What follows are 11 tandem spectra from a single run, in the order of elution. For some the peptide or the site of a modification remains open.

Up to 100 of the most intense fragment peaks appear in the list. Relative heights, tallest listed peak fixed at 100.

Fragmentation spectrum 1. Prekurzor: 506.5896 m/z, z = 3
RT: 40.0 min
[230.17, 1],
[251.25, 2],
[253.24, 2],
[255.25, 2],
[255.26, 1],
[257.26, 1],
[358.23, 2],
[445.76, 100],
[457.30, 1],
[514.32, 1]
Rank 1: [TMT6plex]-GAVGNDDQAQSAR
Assignment confidence: 70%
Precursor neutral mass: 1516.747 Da
Peak labels: b2 = 358.23, b3 = 457.30, whole tag = 230.17, b4 = 514.32

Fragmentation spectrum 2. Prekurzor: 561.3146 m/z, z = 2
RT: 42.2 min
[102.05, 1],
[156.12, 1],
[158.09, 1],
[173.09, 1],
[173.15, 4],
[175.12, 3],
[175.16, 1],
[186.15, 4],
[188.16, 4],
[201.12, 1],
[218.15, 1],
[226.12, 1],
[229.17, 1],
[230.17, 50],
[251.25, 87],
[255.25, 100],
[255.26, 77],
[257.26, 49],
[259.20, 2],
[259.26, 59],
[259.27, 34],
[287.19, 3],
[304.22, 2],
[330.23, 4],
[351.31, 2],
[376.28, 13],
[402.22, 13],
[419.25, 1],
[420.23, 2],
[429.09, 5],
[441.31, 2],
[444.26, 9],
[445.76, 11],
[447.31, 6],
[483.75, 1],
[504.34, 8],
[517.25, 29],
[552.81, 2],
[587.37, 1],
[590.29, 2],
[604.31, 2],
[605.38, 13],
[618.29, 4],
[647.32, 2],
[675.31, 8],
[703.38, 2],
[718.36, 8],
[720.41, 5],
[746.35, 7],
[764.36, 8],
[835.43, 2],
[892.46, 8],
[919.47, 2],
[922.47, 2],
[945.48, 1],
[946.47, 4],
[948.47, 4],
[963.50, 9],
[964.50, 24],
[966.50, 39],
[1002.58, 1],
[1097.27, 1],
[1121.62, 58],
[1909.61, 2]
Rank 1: [TMT6plex]-GDDTGAK[TMT6plex]
Assignment confidence: 90%
Chemical formula: C41[13C]8H82N10[15N]2O17 | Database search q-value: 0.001 | Precursor neutral mass: 1120.615 Da
Peak labels: p = 1121.62, whole tag = 230.17, b3 = 517.25, y1 = 376.28, y4 = 605.38, b2 = 402.22, a6 = 718.36, b5 = 675.31, y3 = 504.34, b6 = 746.35, y2 = 447.31, y5 = 720.41, b4 = 618.29, b1 = 287.19, a1 = 259.20, a4 = 590.29, y5-NH3 = 703.38, a5 = 647.32, y6 = 835.43, y4-H2O = 587.37

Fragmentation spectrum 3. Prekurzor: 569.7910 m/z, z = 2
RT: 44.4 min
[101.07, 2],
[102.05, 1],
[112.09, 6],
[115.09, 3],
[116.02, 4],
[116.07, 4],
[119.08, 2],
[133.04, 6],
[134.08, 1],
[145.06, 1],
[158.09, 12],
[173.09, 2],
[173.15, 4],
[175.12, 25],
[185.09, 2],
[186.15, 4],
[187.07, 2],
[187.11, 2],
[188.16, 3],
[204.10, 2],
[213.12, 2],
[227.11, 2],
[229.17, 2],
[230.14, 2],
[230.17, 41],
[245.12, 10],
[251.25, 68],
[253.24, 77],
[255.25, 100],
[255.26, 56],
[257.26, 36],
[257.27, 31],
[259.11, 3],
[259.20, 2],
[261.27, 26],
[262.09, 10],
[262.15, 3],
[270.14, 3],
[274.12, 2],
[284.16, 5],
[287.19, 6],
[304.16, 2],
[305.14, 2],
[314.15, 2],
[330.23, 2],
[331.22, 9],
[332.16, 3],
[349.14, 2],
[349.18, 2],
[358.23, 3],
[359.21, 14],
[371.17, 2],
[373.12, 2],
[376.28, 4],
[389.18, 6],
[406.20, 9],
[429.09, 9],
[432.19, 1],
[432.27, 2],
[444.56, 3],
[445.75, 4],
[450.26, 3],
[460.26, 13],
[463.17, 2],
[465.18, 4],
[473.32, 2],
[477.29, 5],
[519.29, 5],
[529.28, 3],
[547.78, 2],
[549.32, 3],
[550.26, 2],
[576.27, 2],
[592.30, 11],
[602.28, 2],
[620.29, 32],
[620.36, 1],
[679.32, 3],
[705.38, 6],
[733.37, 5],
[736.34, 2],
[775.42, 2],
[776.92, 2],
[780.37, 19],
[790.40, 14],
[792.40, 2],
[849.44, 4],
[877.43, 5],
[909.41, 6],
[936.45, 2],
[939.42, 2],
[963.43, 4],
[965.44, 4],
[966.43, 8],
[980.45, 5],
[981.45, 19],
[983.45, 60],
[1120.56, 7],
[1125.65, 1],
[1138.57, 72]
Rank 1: [TMT6plex]-ETC[Carbamidomethyl]IGSSR
Assignment confidence: 99%
Chemical formula: C42[13C]4H80N13[15N]O17S | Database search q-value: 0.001 | Precursor neutral mass: 1137.567 Da
Peak labels: p = 1138.57, whole tag = 230.17, b3 = 620.29, y1 = 175.12, y7 = 780.37, b5 = 790.40, b1 = 359.21, b2 = 460.26, y1-NH3 = 158.09, a3 = 592.30, y2-NH3 = 245.12, a1 = 331.22, y4 = 406.20, imm R-NH3 = 112.09, imm C(cam) = 133.04, y4-NH3 = 389.18, a4 = 705.38, y5 = 519.29, b4 = 733.37, b6 = 877.43, a6 = 849.44, y2 = 262.15, y6 = 679.32, y3-NH3 = 332.16, b3-H2O = 602.28, y3 = 349.18, a2 = 432.27, internal TC[Carbamidomethyl]IG = 432.19, imm E = 102.05

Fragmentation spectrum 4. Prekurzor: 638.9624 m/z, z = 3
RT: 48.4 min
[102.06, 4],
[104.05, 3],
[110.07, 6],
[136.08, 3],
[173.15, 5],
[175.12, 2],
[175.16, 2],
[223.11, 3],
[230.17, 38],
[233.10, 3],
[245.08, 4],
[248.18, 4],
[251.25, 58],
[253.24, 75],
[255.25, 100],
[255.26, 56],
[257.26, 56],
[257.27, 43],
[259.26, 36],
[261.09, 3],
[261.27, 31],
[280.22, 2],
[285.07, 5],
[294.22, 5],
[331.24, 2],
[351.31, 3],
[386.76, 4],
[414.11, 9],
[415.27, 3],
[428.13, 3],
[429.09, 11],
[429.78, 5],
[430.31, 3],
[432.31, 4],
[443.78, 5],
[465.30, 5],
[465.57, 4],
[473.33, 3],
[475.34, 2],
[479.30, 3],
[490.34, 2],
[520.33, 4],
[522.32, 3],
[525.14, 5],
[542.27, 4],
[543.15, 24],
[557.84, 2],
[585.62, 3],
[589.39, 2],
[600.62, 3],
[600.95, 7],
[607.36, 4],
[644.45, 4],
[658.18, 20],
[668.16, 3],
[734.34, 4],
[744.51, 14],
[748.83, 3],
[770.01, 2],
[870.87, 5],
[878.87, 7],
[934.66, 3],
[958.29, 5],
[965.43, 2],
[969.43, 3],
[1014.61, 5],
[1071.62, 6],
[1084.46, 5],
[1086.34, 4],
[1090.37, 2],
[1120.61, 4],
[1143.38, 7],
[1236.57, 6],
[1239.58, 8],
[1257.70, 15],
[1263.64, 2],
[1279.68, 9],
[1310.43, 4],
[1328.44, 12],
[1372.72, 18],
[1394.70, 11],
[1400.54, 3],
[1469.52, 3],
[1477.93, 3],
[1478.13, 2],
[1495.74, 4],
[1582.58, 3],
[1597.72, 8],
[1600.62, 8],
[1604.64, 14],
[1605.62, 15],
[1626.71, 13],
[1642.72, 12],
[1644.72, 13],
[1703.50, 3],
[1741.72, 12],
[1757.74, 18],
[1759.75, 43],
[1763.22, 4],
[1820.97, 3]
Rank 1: [TMT6plex]-K[TMT6plex]GQGGAGGADDEEED + a sodium ion in place of a proton (+21.982 Da) (site open)
Assignment confidence: 90%
Precursor neutral mass: 1913.865 Da
Peak labels: whole tag = 230.17, y4 = 543.15, y5 = 658.18, b11 = 1372.72, b10 = 1257.70, a3 = 744.51, y14 = 1328.44, y3 = 414.11, y12 = 1143.38, b8 = 1071.62, y4-H2O = 525.14, b1++ = 294.22, y9 = 958.29, b5++ = 443.78, y2 = 285.07, b7 = 1014.61, b3++ = 386.76, y11 = 1086.34, b2 = 644.45, y14-H2O = 1310.43, imm E = 102.06, b6++ = 479.30, b4++ = 415.27

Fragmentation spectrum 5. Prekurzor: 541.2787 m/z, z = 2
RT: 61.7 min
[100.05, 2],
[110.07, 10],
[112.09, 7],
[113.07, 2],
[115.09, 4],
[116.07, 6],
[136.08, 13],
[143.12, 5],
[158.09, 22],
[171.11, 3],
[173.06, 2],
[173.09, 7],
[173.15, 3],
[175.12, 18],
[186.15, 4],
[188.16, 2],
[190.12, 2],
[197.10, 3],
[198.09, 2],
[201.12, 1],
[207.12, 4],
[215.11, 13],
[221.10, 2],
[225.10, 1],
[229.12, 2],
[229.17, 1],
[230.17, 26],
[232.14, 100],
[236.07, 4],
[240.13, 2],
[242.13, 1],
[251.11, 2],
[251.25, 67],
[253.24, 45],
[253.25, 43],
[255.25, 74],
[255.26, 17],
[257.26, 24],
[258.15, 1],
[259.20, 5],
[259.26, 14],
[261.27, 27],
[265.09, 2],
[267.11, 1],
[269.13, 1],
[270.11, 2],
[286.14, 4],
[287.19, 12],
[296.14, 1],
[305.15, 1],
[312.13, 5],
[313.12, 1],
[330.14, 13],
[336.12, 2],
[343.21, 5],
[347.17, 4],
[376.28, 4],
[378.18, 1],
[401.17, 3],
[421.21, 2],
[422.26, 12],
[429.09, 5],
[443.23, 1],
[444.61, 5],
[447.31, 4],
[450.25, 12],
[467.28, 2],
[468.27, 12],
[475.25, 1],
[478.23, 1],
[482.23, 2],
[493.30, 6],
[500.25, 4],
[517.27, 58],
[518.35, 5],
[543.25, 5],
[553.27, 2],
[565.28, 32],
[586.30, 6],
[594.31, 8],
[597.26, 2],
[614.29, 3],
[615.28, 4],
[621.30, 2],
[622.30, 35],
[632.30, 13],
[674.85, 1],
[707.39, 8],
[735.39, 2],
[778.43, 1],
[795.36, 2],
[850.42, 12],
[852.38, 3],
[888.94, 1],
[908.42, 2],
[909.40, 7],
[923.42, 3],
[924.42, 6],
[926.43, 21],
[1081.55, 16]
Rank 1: [TMT6plex]-GYN[Deamidated]GIDGR
Assignment confidence: 99%
Chemical formula: C43[13C]4H73N12[15N]O16 | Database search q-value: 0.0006 | Precursor neutral mass: 1080.543 Da
Peak labels: y2 = 232.14, y5 = 517.27, b4 = 622.30, b3 = 565.28, whole tag = 230.17, y1-NH3 = 158.09, y1 = 175.12, p = 1081.55, imm Y = 136.08, y6 = 632.30, y3-NH3 = 330.14, y2-NH3 = 215.11, b2 = 450.25, a2 = 422.26, b1 = 287.19, b6 = 850.42, a5 = 707.39, a4 = 594.31, imm R-NH3 = 112.09, a1 = 259.20, y6-NH3 = 615.28, internal N[Deamidated]GI = 286.14, y5-NH3 = 500.25, y3 = 347.17, internal N[Deamidated]GID = 401.17, y6-H2O = 614.29, internal YN[Deamidated]G = 336.12, b5 = 735.39, y7 = 795.36, y4-NH3 = 443.23

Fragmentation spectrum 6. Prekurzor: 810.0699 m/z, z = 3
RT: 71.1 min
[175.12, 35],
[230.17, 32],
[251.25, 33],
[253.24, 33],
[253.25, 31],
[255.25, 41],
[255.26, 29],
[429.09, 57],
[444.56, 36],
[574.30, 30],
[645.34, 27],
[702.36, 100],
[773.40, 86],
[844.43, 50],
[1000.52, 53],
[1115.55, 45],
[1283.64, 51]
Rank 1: [TMT6plex]-TNEAGAAATEPAN[Deamidated]GEQQNVVAR
Assignment confidence: 90%
Chemical formula: C96[13C]4H163N30[15N]O39 | Precursor neutral mass: 2427.188 Da
Peak labels: b5 = 702.36, b6 = 773.40, y9 = 1000.52, y12 = 1283.64, b7 = 844.43, y10 = 1115.55, y1 = 175.12, whole tag = 230.17, b3 = 574.30, b4 = 645.34

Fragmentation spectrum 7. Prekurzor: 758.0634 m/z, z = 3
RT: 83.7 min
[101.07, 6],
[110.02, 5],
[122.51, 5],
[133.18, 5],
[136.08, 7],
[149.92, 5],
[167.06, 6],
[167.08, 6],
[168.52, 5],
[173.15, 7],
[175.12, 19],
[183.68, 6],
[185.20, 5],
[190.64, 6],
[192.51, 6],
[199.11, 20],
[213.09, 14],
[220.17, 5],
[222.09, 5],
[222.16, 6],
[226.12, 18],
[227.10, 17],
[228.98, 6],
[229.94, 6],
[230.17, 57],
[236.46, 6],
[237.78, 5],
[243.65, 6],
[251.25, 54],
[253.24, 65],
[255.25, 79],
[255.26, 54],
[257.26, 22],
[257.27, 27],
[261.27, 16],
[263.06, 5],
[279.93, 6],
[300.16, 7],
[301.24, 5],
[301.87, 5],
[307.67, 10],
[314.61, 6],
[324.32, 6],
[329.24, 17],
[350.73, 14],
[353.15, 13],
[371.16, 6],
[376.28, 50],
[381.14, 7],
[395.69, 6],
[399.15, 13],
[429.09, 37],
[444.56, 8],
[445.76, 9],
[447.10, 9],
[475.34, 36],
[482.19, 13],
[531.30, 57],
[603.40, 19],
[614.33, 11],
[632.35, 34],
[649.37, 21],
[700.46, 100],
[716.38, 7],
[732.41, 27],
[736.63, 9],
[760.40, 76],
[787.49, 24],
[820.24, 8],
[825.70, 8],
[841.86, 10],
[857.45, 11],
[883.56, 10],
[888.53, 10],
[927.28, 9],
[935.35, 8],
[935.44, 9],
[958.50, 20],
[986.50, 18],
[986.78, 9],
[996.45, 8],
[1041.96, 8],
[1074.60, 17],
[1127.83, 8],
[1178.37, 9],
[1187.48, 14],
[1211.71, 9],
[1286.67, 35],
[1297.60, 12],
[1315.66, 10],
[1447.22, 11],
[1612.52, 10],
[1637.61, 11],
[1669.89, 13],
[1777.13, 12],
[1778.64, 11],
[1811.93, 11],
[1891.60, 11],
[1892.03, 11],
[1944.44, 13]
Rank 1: [TMT6plex]-VSDTQPEPN[Deamidated]GETSPQVK[TMT6plex]
Assignment confidence: 90%
Chemical formula: C91[13C]8H160N22[15N]2O36 | Precursor neutral mass: 2271.168 Da
Peak labels: y4 = 700.46, b5 = 760.40, whole tag = 230.17, b3 = 531.30, y1 = 376.28, y2 = 475.34, y10 = 1286.67, b4 = 632.35, a5 = 732.41, y5 = 787.49, a7 = 958.50, y3 = 603.40, b7 = 986.50, y8 = 1074.60, b1 = 329.24, y4++ = 350.73, internal EPN[Deamidated]G = 399.15, b6 = 857.45, b4-H2O = 614.33, y6 = 888.53, imm Q = 101.07, a1 = 301.24

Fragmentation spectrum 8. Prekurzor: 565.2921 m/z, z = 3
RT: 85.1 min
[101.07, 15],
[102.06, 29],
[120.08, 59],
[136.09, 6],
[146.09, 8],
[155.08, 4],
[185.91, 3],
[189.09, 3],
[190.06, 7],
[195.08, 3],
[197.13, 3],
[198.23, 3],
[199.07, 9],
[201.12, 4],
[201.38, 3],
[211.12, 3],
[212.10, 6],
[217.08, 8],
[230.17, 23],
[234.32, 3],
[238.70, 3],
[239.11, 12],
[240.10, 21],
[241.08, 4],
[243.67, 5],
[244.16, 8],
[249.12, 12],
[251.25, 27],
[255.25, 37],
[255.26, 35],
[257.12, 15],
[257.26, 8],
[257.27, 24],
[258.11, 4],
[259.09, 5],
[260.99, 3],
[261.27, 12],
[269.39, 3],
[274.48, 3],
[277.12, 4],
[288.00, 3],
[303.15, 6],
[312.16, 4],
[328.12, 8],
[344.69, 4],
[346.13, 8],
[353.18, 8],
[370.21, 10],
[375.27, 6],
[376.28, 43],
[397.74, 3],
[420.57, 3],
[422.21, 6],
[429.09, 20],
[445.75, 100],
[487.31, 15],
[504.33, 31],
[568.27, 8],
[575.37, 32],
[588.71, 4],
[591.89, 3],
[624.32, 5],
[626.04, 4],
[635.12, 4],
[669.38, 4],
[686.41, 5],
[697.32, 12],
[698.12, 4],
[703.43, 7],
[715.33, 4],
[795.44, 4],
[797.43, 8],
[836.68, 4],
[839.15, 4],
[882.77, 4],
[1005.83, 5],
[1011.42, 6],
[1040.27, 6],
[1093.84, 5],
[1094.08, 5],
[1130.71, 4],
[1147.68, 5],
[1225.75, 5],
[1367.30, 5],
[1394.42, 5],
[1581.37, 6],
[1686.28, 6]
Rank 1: QQLSEEFEQAQK[TMT6plex]
Assignment confidence: 99%
Chemical formula: C70[13C]4H117N18[15N]O26 | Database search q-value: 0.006 | Precursor neutral mass: 1692.854 Da
Peak labels: imm F = 120.08, y1 = 376.28, y3 = 575.37, y2 = 504.33, imm E = 102.06, whole tag = 230.17, b2-NH3 = 240.10, a1 = 101.07, b2 = 257.12, y2-NH3 = 487.31, b6-H2O = 697.32, b2-H2O = 239.11, b3 = 370.21, internal SEE-H2O = 328.12, internal SEE = 346.13, b3-NH3 = 353.18, b5-H2O = 568.27, y2-NH3++ = 244.16, y4 = 703.43, y4-NH3 = 686.41, b6 = 715.33

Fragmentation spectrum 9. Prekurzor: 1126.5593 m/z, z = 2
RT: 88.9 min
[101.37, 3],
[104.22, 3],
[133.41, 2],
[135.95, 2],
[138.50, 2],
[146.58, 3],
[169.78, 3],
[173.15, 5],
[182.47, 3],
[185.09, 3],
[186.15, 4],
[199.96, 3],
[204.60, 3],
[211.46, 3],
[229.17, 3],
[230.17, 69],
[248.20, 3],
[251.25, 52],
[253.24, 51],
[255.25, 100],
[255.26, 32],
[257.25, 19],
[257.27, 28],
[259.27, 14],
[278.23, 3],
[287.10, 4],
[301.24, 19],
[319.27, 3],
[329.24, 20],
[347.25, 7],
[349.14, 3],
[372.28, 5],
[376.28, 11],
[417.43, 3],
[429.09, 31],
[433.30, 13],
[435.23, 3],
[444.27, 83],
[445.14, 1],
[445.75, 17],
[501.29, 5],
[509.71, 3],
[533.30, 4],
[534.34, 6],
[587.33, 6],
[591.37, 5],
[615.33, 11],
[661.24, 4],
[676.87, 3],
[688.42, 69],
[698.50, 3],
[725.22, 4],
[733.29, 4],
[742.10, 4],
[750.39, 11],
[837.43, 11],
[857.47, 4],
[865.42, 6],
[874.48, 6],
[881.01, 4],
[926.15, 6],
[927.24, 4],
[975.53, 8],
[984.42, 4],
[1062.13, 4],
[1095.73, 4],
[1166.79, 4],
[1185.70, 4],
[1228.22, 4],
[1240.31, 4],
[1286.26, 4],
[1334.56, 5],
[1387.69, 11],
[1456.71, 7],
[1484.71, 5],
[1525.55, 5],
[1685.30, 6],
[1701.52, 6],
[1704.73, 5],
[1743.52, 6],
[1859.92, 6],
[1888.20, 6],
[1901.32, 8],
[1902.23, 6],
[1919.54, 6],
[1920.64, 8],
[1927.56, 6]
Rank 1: [TMT6plex]-VN[Deamidated]GNYSPEGETGEPGTGK[TMT6plex]
Assignment confidence: 99%
Chemical formula: C90[13C]8H152N22[15N]2O36 | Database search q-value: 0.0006 | Precursor neutral mass: 2251.104 Da
Peak labels: b2 = 444.27, y5 = 688.42, whole tag = 230.17, b1 = 329.24, a1 = 301.24, y2 = 433.30, b4 = 615.33, y1 = 376.28, y12 = 1387.69, a6 = 837.43, y8 = 975.53, y13-H2O = 1456.71, y7 = 874.48, b6 = 865.42, y3 = 534.34, a4 = 587.33, b3 = 501.29, y4 = 591.37, internal N[Deamidated]GN = 287.10

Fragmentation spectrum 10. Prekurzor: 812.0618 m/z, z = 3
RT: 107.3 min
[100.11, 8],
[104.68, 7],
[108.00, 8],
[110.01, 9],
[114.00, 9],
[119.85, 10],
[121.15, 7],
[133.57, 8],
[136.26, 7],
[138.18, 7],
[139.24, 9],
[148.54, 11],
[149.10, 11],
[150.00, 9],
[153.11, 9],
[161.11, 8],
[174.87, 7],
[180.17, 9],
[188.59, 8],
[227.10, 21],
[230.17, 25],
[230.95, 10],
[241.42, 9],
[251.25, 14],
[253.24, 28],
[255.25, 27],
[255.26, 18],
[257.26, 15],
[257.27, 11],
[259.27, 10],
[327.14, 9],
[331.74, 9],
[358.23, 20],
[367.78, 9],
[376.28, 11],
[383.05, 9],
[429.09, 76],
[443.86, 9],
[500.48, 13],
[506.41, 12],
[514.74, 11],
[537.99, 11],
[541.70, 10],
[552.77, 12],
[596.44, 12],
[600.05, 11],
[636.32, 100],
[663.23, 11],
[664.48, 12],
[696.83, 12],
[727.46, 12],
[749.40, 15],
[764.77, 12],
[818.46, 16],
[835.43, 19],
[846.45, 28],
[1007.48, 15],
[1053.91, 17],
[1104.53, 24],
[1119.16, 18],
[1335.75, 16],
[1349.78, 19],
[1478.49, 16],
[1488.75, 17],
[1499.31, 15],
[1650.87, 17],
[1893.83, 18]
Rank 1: [TMT6plex]-QYDPLPEEEPGDN[Deamidated]ENTK[TMT6plex]
Assignment confidence: 50%
Not ruled out: [TMT6plex]-QYDPLPEEEPGDNEN[Deamidated]TK[TMT6plex] 35%
The doubt is over which residue is modified.
Precursor neutral mass: 2433.164 Da
Peak labels for the first candidate: b3 = 636.32, b5 = 846.45, whole tag = 230.17, y8 = 1104.53, b1 = 358.23, y5 = 835.43, a5 = 818.46, y7 = 1007.48, y8++ = 552.77, y1 = 376.28

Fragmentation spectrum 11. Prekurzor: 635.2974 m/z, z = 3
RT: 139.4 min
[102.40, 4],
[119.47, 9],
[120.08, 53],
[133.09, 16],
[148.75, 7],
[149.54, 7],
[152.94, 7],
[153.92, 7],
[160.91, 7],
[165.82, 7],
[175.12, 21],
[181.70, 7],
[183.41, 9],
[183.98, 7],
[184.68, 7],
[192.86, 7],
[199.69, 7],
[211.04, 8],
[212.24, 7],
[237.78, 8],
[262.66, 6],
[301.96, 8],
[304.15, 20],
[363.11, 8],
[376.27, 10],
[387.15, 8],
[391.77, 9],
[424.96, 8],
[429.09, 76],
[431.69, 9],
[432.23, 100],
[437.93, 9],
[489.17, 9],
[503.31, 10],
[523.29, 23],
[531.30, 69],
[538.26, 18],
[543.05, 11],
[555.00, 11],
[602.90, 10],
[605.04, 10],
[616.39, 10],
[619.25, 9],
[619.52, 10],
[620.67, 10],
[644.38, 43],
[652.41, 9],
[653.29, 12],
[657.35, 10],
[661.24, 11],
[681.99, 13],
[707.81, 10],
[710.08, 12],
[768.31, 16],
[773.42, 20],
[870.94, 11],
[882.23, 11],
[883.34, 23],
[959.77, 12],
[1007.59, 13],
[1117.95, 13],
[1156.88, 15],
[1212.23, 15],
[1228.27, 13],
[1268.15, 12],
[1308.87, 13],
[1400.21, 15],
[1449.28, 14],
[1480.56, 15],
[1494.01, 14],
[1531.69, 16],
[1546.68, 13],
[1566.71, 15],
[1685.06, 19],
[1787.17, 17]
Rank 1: [TMT6plex]-SDVLEFTDDDFESR
Assignment confidence: 99%
Chemical formula: C79[13C]4H123N18[15N]O32 | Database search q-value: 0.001 | Precursor neutral mass: 1902.870 Da
Peak labels: b2 = 432.23, b3 = 531.30, imm F = 120.08, b4 = 644.38, y7 = 883.34, y1 = 175.12, b5 = 773.42, y4 = 538.26, y5 = 653.29, a3 = 503.31, a4 = 616.39

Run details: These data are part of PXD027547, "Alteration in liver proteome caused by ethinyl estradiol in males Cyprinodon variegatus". Sample: Cyprinodon variegatus. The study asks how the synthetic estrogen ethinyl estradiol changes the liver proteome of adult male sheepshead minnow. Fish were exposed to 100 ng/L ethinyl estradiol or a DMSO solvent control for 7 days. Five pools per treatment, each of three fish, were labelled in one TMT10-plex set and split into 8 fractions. Sample conditions: run type: fraction series; material: liver; sex: male; TMT mix: 5 ethinyl estradiol 100 ng/L pools and 5 solvent control (DMSO) pools; time: 7 days exposure. The enzyme used for digestion was trypsin. Acquisition instrument: LTQ Orbitrap Elite.